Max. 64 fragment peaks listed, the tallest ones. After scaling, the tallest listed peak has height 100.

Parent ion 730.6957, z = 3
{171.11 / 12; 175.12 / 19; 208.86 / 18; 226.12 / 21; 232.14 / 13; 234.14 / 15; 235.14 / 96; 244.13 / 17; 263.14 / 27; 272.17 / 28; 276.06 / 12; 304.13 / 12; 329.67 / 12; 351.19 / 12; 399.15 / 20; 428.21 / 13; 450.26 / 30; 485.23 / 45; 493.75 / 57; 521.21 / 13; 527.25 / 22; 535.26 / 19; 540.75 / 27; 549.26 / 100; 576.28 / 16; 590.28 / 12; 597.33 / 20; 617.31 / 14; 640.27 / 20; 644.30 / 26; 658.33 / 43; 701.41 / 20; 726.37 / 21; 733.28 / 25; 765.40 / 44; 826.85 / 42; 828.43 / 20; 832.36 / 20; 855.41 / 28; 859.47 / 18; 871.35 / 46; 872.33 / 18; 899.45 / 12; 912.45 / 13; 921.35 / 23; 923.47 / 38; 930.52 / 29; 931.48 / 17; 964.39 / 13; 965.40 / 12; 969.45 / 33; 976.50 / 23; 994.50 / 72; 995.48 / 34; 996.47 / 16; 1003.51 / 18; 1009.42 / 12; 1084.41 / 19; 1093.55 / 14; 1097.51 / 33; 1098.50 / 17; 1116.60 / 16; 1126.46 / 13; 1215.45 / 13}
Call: RGHVFEENQVAGTPM(ox)FQVK
Estimated confidence: 99%
PTMs: oxidation on M15 | Molecular formula: C96H148N28O29S | Calculated mass: 2189.0688 Da | Mass error: -1.6 ppm | Matched intensity: 35% | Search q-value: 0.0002 | Neutral mass: 2189.065 Da
Peaks accounted for:
- b3, 351.19
- b7^2, 428.21
- b4, 450.26
- b8^2, 485.23
- b9-NH3^2, 540.75
- b9^2, 549.26
- b10-NH3^2, 590.28
- b5, 597.33
- b6, 726.37
- y6, 765.40
- b7, 855.41
- y8-CH4SO, 859.47
- y8, 923.47
- b8, 969.45
- y9-H2O, 976.50
- y9, 994.50
- b9, 1097.51

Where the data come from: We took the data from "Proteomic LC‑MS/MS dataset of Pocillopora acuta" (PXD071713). The sample comes from Pocillopora acuta. Sample conditions: material: whole larvae (pool of 10); time: stage 4 settler. Proteolytic enzyme: trypsin. Acquired on Q Exactive HF with HCD.